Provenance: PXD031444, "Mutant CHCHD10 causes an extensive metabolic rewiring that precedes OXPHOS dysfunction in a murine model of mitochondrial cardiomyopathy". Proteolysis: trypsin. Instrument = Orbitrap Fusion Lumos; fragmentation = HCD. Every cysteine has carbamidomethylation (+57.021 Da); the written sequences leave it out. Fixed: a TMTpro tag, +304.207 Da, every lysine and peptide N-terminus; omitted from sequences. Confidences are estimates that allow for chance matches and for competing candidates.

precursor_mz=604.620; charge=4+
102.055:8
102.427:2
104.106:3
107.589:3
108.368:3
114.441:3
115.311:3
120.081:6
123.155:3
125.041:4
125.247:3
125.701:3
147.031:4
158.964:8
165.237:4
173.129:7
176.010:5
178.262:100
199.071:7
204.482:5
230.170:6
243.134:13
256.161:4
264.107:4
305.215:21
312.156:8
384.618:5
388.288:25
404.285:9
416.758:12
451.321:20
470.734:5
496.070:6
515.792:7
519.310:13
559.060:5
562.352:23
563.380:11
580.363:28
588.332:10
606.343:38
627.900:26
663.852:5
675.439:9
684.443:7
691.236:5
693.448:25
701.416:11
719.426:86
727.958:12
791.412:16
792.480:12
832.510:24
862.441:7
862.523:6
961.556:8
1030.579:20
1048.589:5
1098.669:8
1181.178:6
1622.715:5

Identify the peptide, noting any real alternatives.
1. VDSLLESLEKIEK (confidence 99%)

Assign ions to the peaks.
b4 at 719.426 | b3 at 606.343 | y2 at 580.363 | y5²⁺ at 627.900 | y3 at 693.448 | b5 at 832.510 | y2-H2O at 562.352 | whole tag at 305.215 | y1 at 451.321 | b7-H2O at 1030.579 | internal LE at 243.134 | b2 at 519.310 | y8²⁺ at 792.480 | y7²⁺ at 727.958 | y4²⁺ at 563.380 | b4-H2O at 701.416 | b3-H2O at 588.332 | b1 at 404.285 | y3-H2O at 675.439 | b6 at 961.556 | immonium E at 102.055 | y6²⁺ at 684.443 | b7 at 1048.589